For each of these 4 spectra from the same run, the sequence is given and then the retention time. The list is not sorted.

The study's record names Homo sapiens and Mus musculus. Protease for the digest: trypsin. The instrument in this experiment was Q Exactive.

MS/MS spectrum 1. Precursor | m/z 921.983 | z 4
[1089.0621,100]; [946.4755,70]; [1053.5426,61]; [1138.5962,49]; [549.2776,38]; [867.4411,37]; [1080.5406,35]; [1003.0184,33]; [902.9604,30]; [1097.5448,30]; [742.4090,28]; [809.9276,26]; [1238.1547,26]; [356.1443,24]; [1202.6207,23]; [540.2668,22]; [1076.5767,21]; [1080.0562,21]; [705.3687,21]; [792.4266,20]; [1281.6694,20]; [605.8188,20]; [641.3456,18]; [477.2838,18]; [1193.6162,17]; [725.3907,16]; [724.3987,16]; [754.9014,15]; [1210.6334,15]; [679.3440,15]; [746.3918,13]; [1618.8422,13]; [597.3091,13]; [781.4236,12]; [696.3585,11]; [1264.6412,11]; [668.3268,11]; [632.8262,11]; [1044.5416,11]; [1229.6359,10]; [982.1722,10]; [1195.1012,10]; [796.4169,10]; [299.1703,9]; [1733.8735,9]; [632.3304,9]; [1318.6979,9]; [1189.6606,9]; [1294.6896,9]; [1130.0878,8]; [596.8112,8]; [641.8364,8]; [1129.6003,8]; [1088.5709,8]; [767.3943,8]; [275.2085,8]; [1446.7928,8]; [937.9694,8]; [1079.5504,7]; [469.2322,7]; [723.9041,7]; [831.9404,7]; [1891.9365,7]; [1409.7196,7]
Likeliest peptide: QSKPVTTPEEIAQVATISAN(+0.98)GDKEIGNIISDAMKK
Confidence: secure
Next best: nothing close
Peaks accounted for: y2 at 275.21; y4 at 477.28; y6 at 679.34; y7 at 792.43; y10 at 1076.58; y11 at 1189.66; y12 at 1318.70; y13 at 1446.79; y13++ at 723.90; y14++ at 781.42; y15 at 1618.84; y15++ at 809.93; y16 at 1733.87; y16++ at 867.44; y17++ at 902.96; y18 at 1891.94; y18++ at 946.48; y19++ at 1003.02; y20++ at 1053.54; y21++ at 1089.06; y22++ at 1138.60; y23++ at 1202.62; y24++ at 1238.15; y25++ at 1294.69; b7 at 742.41; b10 at 1097.54; b10++ at 549.28; b11 at 1210.63; b11++ at 605.82; b12 at 1281.67; b13 at 1409.72; b13++ at 705.37; b14++ at 754.90; y18-NH3++ at 937.97; y20-H2O++ at 1044.54; y21-H2O++ at 1080.06; y22-H2O++ at 1129.60; y22-NH3++ at 1130.09; y24-NH3++ at 1229.64; b7-H2O at 724.40; b7-NH3 at 725.39; b10-H2O++ at 540.27; b11-NH3 at 1193.62; b11-H2O++ at 596.81; b11-NH3++ at 597.31; b12-NH3 at 1264.64; b12-H2O++ at 632.33; b12-NH3++ at 632.83; b13-H2O++ at 696.36; b14-NH3++ at 746.39; b16-H2O++ at 831.94; internal-AQV at 299.17; internal-PEE at 356.14; internal-PEEI at 469.23; internal-PEEIAQ at 668.33
Elution time: 132.3 minutes

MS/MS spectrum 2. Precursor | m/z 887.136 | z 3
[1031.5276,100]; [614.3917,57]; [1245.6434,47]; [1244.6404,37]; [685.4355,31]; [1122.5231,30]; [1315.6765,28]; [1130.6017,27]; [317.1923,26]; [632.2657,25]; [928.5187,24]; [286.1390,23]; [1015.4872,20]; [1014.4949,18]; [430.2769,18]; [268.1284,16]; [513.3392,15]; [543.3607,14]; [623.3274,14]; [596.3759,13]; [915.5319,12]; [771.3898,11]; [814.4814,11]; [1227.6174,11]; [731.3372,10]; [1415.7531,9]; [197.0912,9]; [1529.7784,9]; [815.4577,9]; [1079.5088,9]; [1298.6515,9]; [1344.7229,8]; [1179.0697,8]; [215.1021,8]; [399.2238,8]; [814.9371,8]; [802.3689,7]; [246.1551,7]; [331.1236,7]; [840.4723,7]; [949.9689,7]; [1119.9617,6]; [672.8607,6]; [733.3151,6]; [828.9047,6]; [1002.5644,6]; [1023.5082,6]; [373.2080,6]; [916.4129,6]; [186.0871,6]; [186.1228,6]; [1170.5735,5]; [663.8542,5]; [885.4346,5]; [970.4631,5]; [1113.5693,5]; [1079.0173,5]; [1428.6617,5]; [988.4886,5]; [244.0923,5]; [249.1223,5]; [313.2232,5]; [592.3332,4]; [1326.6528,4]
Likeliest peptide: KLASLTPGFSGADVANVCNEAALIAAR
Confidence: secure
Next best: nothing close
Peaks accounted for: y2 at 246.16; y3 at 317.19; y4 at 430.28; y5 at 543.36; y7 at 685.44; y8 at 814.48; y9 at 928.52; y10 at 1031.53; y12 at 1244.64; y13 at 1315.68; b3 at 313.22; b5 at 513.34; b6 at 614.39; b9 at 915.53; b10 at 1002.56; b13 at 1245.64; b13++ at 623.33; b14 at 1344.72; b14++ at 672.86; b15 at 1415.75; b16 at 1529.78; b17++ at 814.94; b21++ at 1023.51; y8-NH3++ at 399.22; y10-NH3 at 1014.49; y11-NH3 at 1113.57; y13-NH3 at 1298.65; b6-H2O at 596.38; b14-H2O++ at 663.85; internal-AN at 186.09; internal-DV at 215.10; internal-NE at 244.09; internal-ADV at 286.14; internal-SGAD at 331.12; internal-ASLT at 373.21
Elution time: 134.3 minutes

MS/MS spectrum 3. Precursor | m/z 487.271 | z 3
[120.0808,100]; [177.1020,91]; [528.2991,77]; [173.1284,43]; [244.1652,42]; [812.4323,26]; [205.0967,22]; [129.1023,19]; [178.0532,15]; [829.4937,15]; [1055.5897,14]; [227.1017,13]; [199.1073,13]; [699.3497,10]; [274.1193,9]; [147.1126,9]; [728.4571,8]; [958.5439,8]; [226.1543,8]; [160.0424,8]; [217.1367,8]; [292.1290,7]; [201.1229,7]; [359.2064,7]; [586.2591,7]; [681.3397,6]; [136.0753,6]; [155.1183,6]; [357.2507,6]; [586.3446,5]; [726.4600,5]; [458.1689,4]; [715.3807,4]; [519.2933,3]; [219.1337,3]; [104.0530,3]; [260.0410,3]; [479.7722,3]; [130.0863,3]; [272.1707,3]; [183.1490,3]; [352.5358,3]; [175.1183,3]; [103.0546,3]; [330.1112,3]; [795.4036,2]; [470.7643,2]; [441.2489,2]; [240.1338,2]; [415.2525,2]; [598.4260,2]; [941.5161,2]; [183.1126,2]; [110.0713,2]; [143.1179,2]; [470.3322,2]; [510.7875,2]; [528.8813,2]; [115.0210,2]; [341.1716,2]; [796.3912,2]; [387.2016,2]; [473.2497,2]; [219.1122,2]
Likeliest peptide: GFSIPECQKLLPK
Confidence: secure
Next best: nothing close
Peaks accounted for: y1 at 147.11; y2 at 244.17; y3 at 357.25; y4 at 470.33; y5 at 598.43; y7 at 829.49; y7++ at 415.25; y8 at 958.54; y8++ at 479.77; y9 at 1055.59; y9++ at 528.30; b2 at 205.10; b3 at 292.13; y1-H2O at 129.10; y1-NH3 at 130.09; y2-H2O at 226.15; y8-NH3 at 941.52; y8-H2O++ at 470.76; y9-H2O++ at 519.29; b3-H2O at 274.12; b4-H2O at 387.20; a2 at 177.10; internal-SI-CO at 173.13; internal-SI-H2O at 183.11; internal-PE-CO at 199.11; internal-SI at 201.12; internal-PE at 227.10; internal-PEC at 330.11; internal-PECQ at 458.17; internal-CQKL at 473.25; internal-PECQKL at 699.35; imm. F at 120.08
Elution time: 116.0 minutes

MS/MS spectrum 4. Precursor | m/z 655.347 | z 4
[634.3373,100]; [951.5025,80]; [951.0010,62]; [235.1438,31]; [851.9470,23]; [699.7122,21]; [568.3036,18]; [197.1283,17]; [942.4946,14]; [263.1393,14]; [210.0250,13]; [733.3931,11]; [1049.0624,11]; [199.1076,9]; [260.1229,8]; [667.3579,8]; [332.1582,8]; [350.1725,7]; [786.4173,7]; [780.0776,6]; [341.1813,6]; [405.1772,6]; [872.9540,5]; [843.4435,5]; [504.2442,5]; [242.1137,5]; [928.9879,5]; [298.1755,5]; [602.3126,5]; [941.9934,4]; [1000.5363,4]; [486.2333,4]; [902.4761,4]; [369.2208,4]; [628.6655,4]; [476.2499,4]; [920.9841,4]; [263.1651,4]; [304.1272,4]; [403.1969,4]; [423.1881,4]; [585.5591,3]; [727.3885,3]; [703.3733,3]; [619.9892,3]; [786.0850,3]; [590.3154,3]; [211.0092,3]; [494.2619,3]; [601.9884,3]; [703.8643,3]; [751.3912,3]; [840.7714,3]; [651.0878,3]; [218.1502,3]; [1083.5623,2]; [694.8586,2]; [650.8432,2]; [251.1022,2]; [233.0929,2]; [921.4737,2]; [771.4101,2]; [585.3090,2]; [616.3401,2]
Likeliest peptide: VYSATPVPTPSLPERTPGNERPPR
Confidence: secure
Next best: nothing close
Peaks accounted for: y3 at 369.22; y4++ at 263.17; y10++ at 590.32; y12++ at 703.37; y15++ at 851.95; y15+++ at 568.30; y16++ at 902.48; y16+++ at 601.99; y17++ at 951.00; y17+++ at 634.34; y18++ at 1000.54; y18+++ at 667.36; y19++ at 1049.06; y19+++ at 699.71; y20+++ at 733.39; y22+++ at 786.09; b2 at 263.14; b3 at 350.17; y6-NH3 at 751.39; y12-NH3++ at 694.86; y15-NH3++ at 843.44; y17-H2O++ at 941.99; y17-NH3++ at 942.49; b3-H2O at 332.16; b4-H2O at 403.20; b5-H2O at 504.24; a2 at 235.14; prec-H2O++++ at 650.84; prec-NH3++++ at 651.09; internal-PV at 197.13; internal-TP at 199.11; internal-YS-H2O at 233.09; internal-SAT-H2O at 242.11; internal-YS at 251.10; internal-SAT at 260.12; internal-TPV at 298.18; internal-YSAT at 423.19; y22+++ M+1 at 786.42; y17++ M+1 at 951.50
Elution time: 82.9 minutes